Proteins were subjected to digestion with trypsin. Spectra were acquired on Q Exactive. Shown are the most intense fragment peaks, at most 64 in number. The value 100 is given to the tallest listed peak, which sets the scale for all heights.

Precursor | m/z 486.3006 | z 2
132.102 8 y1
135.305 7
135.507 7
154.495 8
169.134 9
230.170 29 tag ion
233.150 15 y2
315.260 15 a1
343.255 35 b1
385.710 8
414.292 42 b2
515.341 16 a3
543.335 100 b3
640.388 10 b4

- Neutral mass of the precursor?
  (m/z − 1.00728) × 2 = 970.587 Da.

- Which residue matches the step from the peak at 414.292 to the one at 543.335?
  The spacing comes out at 129.043. That corresponds to glutamate (E), residue mass 129.043.

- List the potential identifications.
  [+229.1629]-LAEPVTL
Conf.: high, 99%
Close rivals: none

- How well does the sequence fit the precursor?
  Theoretical m/z = 486.3024, thus error = -3.6 ppm.